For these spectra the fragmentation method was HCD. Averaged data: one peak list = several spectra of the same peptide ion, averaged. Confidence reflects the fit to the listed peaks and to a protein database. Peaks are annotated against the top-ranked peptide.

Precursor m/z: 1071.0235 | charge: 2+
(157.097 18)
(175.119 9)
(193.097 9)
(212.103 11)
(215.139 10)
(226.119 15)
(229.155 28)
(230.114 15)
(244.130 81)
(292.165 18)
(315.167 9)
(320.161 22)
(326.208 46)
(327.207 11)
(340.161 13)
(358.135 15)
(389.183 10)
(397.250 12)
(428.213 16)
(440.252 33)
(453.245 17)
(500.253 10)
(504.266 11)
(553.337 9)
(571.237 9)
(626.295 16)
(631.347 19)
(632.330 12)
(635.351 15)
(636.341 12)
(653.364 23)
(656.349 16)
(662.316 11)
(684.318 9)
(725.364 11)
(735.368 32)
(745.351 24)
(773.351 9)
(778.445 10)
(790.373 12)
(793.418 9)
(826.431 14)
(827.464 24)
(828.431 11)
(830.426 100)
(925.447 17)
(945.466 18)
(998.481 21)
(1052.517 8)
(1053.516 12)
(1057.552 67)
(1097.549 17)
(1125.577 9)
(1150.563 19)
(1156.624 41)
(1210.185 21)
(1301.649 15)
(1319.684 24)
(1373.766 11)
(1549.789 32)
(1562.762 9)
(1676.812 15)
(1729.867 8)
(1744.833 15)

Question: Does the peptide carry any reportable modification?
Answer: Yes, the peptide is modified: dioxidation on I4.

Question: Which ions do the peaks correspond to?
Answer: b2 at 157.097; a3 at 292.165; b3 at 320.161; internal-VLN at 327.207; internal-NDQ at 358.135; y4 at 504.266; internal-PTQDE at 571.237; y5 at 632.330; internal-PTQDEL at 684.318; y7 at 830.426; y9 at 1057.552; y10 at 1156.624; y11 at 1319.684; y13 at 1562.762; y14 at 1676.812

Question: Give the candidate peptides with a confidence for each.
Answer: VGYI[Dioxidation]NDQYVLNPTQDELK
Assignment confidence: almost certain
Also possible: none

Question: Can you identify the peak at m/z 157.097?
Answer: m/z 157.097, ion b2, the first 2 residues (VG), charge 1+.

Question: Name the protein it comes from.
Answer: Polyribonucleotide nucleotidyltransferase (pnp, P05055), residues 154 to 171.

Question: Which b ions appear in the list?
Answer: b2 and b3.

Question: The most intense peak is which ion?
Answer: The m/z 830.426 peak is y7, meaning the last 7 residues (PTQDELK), charge 1+.